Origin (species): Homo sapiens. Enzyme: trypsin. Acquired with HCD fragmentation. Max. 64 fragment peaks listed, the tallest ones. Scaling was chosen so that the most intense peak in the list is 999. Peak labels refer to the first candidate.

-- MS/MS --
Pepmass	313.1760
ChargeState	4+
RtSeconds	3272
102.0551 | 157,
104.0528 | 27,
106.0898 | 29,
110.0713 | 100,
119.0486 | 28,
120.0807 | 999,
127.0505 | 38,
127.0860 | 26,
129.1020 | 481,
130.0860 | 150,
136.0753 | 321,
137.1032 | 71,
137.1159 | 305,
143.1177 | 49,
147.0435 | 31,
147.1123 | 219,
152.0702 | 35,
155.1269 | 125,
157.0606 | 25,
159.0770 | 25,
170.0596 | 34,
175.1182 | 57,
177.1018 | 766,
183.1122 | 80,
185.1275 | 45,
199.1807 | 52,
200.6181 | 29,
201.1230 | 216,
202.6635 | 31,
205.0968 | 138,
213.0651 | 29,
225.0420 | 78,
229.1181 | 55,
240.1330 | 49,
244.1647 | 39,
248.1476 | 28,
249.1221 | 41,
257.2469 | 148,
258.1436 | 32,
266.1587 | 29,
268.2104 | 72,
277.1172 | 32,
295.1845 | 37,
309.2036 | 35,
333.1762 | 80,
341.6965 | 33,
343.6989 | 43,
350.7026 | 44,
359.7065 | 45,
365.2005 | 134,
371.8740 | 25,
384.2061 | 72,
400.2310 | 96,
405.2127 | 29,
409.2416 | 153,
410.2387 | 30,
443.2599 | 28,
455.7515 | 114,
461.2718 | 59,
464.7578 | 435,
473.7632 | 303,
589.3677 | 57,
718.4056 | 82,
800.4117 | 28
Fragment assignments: 147.1123: y1, 333.1762: y3, 461.2718: y4, 589.3677: y5, 295.1845: y5++, 718.4056: y6, 359.7065: y6++, 409.2416: y7++, 473.7632: y8++, 365.2005: y9+++, 384.2061: y10+++, 130.0860: y1-NH3, 258.1436: y2-H2O, 443.2599: y4-H2O, 350.7026: y6-H2O++, 400.2310: y7-H2O++, 464.7578: y8-H2O++, 129.1020: a2, 177.1018: int. GF-CO, 201.1230: int. EV-CO, 205.0968: int. GF, 229.1181: int. EV, 249.1221: int. FE-CO, 277.1172: int. FE, 102.0551: immonium E, 120.0807: immonium F
Sequence: VGFEVEKKGEK
Confidence in the match: 99%
Modifications: none
Elemental formula: C56H92N14O18
Mass error: +2.8 ppm
Backbone bonds with an ion: 9 of 10
Protein's organism: Homo sapiens
Precursor neutral mass: 1248.675 Da
Order not shown by the fragments: G9-E10